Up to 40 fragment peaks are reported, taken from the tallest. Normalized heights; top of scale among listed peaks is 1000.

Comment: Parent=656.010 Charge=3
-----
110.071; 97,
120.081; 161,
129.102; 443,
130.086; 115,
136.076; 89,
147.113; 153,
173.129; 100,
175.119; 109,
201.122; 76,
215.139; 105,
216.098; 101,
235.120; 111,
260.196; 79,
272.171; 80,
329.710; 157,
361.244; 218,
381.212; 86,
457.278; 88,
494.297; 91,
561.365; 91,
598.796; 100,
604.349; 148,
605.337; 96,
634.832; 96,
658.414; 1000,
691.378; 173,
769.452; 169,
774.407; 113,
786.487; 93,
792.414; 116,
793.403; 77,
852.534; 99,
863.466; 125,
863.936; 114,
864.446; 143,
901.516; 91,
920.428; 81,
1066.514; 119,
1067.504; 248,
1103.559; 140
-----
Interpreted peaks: 120.081: imm. F; 129.102: y1-H2O; 130.086: y1-NH3; 147.113: y1; 173.129: internal TV-CO; 201.122: internal TV; 215.139: internal TI; 216.098: internal SQ; 260.196: y2; 329.710: y6++; 361.244: y3; 457.278: b4; 561.365: y5; 604.349: b5; 658.414: y6; 691.378: b6; 769.452: y7-NH3; 774.407: b7-H2O; 792.414: b7; 863.466: b8; 1103.559: y10
Peptide: KSQIFSTASDN[Deamidated]QPTVTIK (fair, 75%); else KSQIFSTASDNQ[Deamidated]PTVTIK (speculative, 25%)
Source protein: Endoplasmic reticulum chaperone BiP (HSPA5, P11021)
Position in protein: 447-464
Species: Homo sapiens
Observed mass: 1965.008 Da

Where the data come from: The origin of the sample is Homo sapiens. The proteins had been digested by trypsin. The technique used to fragment the peptides was HCD.